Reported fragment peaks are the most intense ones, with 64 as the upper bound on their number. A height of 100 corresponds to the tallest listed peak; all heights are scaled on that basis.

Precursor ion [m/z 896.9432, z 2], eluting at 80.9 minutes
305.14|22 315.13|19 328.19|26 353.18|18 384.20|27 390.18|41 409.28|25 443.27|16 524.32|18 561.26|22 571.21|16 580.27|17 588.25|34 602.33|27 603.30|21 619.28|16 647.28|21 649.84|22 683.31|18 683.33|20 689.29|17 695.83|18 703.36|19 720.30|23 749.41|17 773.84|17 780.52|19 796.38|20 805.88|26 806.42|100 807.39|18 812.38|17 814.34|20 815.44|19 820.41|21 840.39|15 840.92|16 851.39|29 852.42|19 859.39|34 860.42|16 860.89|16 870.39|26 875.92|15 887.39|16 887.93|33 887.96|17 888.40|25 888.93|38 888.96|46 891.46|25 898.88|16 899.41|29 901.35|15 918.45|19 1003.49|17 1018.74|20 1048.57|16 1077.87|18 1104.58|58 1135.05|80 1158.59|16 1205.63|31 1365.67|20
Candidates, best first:
#1 IADQC[Carbamidomethyl]TGLQGFLVFHS, probability 50%
#2 LADQC[Carbamidomethyl]TGLQGFLVFHS, probability 50%
Precursor neutral mass: 1791.872 Da
Annotated peaks, taking the likeliest candidate: 390.18 [y3]; 602.33 [y5]; 749.41 [y6]; 806.42 [y7]; 1104.58 [y10]; 1205.63 [y11]; 1365.67 [y12]; 683.33 [y12++]; 840.39 [y15++]; 588.25 [b5]; 689.29 [b6]; 859.39 [b8]; 571.21 [b5-NH3]; 887.93 [prec-H2O++]; 384.20 [VFH internal]

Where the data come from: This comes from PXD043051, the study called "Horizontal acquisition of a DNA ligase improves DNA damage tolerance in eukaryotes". Source organism: Adineta vaga. Sample conditions: material: whole animal soluble protein extract. Digestion protease: trypsin. Note that the instrument was timsTOF Pro.